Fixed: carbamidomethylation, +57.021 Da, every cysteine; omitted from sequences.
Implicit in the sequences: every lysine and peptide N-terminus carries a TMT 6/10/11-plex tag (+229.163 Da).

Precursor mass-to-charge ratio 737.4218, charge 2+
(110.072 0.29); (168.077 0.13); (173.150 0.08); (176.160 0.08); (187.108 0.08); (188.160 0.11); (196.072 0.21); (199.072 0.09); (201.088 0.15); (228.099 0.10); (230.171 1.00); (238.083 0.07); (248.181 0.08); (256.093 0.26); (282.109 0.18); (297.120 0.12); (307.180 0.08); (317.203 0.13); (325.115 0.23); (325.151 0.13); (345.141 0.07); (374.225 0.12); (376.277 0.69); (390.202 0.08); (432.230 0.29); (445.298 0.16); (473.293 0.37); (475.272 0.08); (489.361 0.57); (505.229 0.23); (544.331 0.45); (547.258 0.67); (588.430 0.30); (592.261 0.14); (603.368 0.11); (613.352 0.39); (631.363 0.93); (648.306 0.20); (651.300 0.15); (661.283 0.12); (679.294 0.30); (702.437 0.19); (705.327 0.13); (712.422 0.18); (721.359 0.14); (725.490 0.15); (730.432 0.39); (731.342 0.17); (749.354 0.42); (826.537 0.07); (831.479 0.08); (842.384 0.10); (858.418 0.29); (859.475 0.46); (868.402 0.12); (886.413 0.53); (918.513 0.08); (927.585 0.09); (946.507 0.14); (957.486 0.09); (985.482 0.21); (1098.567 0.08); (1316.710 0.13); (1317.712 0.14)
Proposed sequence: SDN(+0.98)TTHVIK
Certainty: 0.99
Modifications: deamidation on N3
Monoisotopic mass: 1472.8241 Da
From protein: HEPACAM family member 2 (Hepacam2, Q4VAH7)
Position in protein: 287-295
Species: Mus musculus
Measured neutral mass: 1472.829 Da
Fragment ions: 230.171 (whole tag), 376.277 (y1), 547.258 (b3), 489.361 (y2), 886.413 (b6), 749.354 (b5), 588.430 (y3), 432.230 (b2), 110.072 (imm H), 858.418 (a6), 985.482 (b7), 648.306 (b4), 731.342 (b5-H2O), 725.490 (y4), 721.359 (a5), 317.203 (b1), 868.402 (b6-H2O), 957.486 (a7), 927.585 (y6), 1098.567 (b8), 826.537 (y5)

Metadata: The biological source of the sample is Mus musculus. Sample details: strain: C57BL/6J; material: pancreatic islets.